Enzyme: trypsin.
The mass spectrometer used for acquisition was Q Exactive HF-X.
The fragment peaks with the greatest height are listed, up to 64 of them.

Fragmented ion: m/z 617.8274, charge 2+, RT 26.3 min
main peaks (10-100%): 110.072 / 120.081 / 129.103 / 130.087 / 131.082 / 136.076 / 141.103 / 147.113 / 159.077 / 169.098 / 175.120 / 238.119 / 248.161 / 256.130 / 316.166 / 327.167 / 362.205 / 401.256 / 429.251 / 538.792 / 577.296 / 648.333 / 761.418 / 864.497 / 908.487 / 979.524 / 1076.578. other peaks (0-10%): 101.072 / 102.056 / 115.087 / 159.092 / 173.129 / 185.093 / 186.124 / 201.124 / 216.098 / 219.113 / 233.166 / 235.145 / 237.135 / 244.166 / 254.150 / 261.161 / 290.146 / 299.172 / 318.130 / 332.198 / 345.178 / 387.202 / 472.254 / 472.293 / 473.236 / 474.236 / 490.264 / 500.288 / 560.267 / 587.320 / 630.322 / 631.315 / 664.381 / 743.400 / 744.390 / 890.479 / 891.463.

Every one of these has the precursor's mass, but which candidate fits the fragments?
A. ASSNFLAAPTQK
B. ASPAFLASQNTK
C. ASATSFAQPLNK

Answer B: ASPAFLASQNTK. b and y ions matched in the spectrum: 4 for A, 16 for B and 4 for C.

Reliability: very strong, 99%
Fragment assignments: y8 908.487; y6 648.333; PA internal 169.098; y7 761.418; PAF internal 316.166; PA-CO internal 141.103; y5 577.296; y9 979.524; y1-H2O 129.103; y10++ 538.792; y1 147.113; immonium F 120.081; y3 362.205; y10 1076.578; b3 256.130; y1-NH3 130.087; b3-H2O 238.119; b4 327.167; b2 159.077; PAFL internal 429.251; a2 131.082; y2 248.161; y6-H2O 630.322; y4 490.264; b5 474.236; FL-CO internal 233.166; PAFLA internal 500.288; SQ internal 216.098; y8-NH3 891.463; y4-NH3 473.236; immonium Q 101.072; a4 299.172; y8-H2O 890.479; y3-NH3 345.178; SP internal 185.093; AFL internal 332.198; AF internal 219.113; b6 587.320; FL internal 261.161; y4-H2O 472.254; y7-H2O 743.400; y5-NH3 560.267; y7-NH3 744.390